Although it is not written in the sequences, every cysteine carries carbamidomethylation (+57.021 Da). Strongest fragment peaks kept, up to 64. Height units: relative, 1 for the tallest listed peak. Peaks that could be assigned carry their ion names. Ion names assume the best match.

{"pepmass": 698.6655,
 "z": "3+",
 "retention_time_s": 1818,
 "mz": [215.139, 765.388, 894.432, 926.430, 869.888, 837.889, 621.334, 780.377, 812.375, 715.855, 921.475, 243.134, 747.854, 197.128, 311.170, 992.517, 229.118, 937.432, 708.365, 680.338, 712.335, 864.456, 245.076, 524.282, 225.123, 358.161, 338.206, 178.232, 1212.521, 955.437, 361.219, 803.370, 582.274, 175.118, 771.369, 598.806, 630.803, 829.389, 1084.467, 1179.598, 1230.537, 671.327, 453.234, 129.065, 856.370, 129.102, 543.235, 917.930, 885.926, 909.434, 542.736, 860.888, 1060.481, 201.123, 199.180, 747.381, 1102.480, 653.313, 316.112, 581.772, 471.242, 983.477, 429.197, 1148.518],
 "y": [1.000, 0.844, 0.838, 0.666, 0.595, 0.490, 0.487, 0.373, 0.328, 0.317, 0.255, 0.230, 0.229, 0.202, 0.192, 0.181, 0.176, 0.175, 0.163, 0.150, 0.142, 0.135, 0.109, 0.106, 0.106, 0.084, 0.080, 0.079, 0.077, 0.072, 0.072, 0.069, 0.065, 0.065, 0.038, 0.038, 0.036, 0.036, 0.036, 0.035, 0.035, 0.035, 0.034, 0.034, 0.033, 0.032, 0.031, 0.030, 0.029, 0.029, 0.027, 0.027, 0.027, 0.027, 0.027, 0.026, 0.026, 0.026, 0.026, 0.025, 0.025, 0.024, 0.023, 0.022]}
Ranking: none found
Precursor neutral mass: 2092.975 Da

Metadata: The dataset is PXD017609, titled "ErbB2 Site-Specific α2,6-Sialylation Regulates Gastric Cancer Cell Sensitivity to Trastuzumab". The material is from Homo sapiens. The sample: material: ErbB2 immunoprecipitate, gel band. Digested with trypsin. Peptides were fragmented with HCD and the spectra were recorded on Orbitrap Fusion.